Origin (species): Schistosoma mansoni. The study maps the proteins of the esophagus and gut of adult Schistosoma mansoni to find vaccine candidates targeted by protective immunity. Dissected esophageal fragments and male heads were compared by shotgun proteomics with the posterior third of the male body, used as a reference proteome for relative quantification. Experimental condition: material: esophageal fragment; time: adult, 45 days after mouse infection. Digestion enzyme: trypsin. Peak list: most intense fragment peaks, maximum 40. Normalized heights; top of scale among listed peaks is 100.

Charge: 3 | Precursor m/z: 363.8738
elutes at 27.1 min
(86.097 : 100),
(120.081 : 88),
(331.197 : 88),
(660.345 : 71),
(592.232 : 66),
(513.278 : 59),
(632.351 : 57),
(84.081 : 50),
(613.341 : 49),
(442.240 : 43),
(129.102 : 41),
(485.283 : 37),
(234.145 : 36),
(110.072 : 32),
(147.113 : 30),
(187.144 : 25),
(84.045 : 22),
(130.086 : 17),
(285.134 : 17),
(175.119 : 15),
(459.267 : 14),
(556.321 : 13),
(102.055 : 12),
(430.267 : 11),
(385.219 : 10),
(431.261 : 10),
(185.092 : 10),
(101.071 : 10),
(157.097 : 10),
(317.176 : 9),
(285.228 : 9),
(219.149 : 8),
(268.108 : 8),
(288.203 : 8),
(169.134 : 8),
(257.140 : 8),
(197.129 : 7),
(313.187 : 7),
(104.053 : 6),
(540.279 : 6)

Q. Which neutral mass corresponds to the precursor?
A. From (m/z − 1.00728) × 3 we get 1088.600 Da.

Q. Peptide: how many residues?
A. It has 10 residues.

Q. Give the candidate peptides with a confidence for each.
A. RVEGAFVPSK - very strong

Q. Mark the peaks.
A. 120.081 -> b2-17^2+; 331.197 -> y3; 660.345 -> b6; 513.278 -> b5; 632.351 -> a6; 84.081 -> immonium K-17; 442.240 -> b4; 129.102 -> y1-18; 485.283 -> a5; 234.145 -> y2; 147.113 -> y1; 84.045 -> immonium E-18; 130.086 -> y1-17; 102.055 -> immonium E; 430.267 -> y4; 385.219 -> b3; 185.092 -> PS internal; 157.097 -> y3-18^2+; 169.134 -> VP-28 internal; 257.140 -> b5^2+; 197.129 -> VP internal; 313.187 -> y3-18

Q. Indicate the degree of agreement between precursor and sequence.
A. Error +1.6 ppm vs. calculated m/z 363.8732.

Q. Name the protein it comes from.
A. MIF4G domain-containing protein (G4VTK4), residues 314 to 323; number of other genes with the same peptide: 2.

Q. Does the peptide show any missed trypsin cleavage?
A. The count is 1, after R1.

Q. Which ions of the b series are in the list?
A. b3, b4, b5 and b6.